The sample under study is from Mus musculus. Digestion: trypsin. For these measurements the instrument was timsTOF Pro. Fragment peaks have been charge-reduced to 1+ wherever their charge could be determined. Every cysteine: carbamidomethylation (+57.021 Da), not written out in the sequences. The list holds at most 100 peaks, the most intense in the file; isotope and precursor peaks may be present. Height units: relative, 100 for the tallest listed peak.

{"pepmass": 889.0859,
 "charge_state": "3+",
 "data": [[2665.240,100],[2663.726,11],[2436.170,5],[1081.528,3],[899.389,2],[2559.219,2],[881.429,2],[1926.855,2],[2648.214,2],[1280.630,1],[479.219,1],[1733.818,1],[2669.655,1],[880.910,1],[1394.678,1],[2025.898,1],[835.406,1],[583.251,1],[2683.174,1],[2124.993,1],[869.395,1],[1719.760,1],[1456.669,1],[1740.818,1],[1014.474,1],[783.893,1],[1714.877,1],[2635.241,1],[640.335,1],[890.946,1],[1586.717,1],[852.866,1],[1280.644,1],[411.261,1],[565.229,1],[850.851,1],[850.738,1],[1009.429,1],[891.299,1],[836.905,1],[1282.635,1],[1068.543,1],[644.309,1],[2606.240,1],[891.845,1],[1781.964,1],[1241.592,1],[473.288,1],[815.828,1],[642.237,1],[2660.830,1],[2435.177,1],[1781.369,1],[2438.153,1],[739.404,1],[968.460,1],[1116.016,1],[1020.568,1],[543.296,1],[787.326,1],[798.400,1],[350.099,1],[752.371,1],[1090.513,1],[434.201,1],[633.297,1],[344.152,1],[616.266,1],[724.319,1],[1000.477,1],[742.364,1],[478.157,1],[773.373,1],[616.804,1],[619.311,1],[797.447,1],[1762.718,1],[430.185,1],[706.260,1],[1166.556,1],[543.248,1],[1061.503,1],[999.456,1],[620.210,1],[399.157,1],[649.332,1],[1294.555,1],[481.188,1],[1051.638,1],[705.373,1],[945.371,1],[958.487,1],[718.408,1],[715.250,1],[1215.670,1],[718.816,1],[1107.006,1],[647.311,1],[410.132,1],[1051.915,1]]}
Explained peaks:
y8 968.460
y9 +L 1081.528
y12 +MED 1456.669
y16 1926.855
y17 +V 2025.898
y18 +V 2124.993
y20 +PK[hydroxyisobutyryl] 2436.170
y21+++ +N 850.738
b5 640.335
b6 +V 739.404
b17++ 999.456
y3-NH3 481.188
b15-NH3++ 869.395
p 2665.240
Likeliest peptide: DNPK[hydroxyisobutyryl]VVHAFDMEDLGDKAVYCR (very weak)